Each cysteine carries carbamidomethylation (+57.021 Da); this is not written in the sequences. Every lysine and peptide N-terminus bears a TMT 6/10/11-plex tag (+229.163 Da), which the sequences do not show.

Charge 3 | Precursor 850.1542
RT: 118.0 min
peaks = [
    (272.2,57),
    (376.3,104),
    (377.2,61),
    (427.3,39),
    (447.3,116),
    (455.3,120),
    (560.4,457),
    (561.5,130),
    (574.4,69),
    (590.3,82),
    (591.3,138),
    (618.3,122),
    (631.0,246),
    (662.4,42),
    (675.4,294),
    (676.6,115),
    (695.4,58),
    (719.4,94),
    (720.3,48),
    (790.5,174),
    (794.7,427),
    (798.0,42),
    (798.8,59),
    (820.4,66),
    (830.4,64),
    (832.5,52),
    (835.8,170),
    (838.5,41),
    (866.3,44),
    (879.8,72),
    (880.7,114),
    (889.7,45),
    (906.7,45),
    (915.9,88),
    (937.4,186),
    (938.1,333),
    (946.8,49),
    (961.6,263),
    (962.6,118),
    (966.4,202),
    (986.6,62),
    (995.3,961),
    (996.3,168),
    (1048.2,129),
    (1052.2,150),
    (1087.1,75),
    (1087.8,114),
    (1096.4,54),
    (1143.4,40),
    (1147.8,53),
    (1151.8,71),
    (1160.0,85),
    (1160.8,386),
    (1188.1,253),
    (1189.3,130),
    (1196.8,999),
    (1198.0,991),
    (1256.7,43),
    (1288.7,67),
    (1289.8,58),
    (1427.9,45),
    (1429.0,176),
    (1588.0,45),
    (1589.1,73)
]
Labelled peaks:
376.3	y1
427.3	a2
447.3	y2
455.3	b2
560.4	y3
561.5	y3 M+1
574.4	y6(2+)
590.3	a3
618.3	b3
631.0	y7(2+)
675.4	y4
676.6	y4 M+1
695.4	y8(2+)
719.4	b4
720.3	b4 M+1
790.5	y5
794.7	y10(2+)
830.4	b5-H2O
906.7	y12-H2O(2+)
915.9	y12(2+)
937.4	b12(2+)
961.6	b6
962.6	b6 M+1
966.4	y13(2+)
995.3	b13(2+)
1087.1	b15(2+)
1147.8	y6
1288.7	b9
1289.8	b9 M+1
1588.0	y10
Best match: PQYTELPTELKDDIAK
ID confidence: near certain
Modified residues: only the fixed ones; Theoretical neutral mass: 2547.4405 Da; Precursor mass error: +0.1 ppm; Bonds covered: 12 of 15; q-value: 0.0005; Organism: Paratrimastix pyriformis; Neutral mass: 2547.441 Da; Stretches of unproven order: P1-Q2, E5-L6, P7-T8

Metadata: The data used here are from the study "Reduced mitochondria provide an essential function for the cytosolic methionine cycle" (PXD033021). Material from Paratrimastix pyriformis was analysed. Conditions of this sample: material: cells; tmt channels: differential centrifugation subcellular fractions (LOPIT). Protein digestion was performed with trypsin. Instrument and fragmentation method: Orbitrap Fusion, CID. Fragment m/z values are accurate only to about 0.5.